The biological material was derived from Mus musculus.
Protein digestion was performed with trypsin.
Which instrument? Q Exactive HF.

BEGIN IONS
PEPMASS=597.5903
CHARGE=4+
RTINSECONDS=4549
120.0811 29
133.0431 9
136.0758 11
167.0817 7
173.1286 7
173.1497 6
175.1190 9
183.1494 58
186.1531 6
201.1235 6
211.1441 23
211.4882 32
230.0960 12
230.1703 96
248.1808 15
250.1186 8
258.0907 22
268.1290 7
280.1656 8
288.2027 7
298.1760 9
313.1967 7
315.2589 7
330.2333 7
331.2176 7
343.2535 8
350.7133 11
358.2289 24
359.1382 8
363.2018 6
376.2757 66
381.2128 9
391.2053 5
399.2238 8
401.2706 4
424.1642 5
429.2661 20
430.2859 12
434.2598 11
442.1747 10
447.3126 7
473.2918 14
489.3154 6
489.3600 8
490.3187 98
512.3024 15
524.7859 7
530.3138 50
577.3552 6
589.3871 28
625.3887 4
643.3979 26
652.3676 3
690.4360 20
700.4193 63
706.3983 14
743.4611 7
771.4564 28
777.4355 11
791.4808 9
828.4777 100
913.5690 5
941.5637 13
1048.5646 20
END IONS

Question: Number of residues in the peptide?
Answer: The peptide has 19 residues.

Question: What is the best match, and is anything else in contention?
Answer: [+229.1629]-QATLGAGLPISTPC[+57.0215]TTVNK[+229.1629]
Assignment confidence: near certain, 99%

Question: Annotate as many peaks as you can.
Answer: 828.4777 -> b7; 490.3187 -> y2; 230.1703 -> intact tag; 376.2757 -> y1; 700.4193 -> b5; 183.1494 -> internal-LP-CO; 530.3138 -> b3; 589.3871 -> y3; 771.4564 -> b6; 643.3979 -> b4; 358.2289 -> b1; 211.1441 -> internal-LP; 258.0907 -> internal-PC[+57.0215]; 1048.5646 -> y7; 429.2661 -> b2; 690.4360 -> y4; 512.3024 -> b3-H2O; 473.2918 -> y2-NH3; 941.5637 -> b8; 230.0960 -> internal-PC[+57.0215]-CO; 133.0431 -> imm C(cam); 791.4808 -> y5; 298.1760 -> internal-PIS; 399.2238 -> internal-PIST; 280.1656 -> internal-PIS-H2O; 359.1382 -> internal-TPC[+57.0215]; 173.1286 -> internal-IS-CO; 743.4611 -> a6; 330.2333 -> a1; 524.7859 -> y7²⁺; 201.1235 -> internal-IS; 913.5690 -> a8; 625.3887 -> b4-H2O; 401.2706 -> a2

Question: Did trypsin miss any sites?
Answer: Missed sites: 0.

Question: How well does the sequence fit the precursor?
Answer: Error in ppm: +1.1 (calculated m/z 597.5897).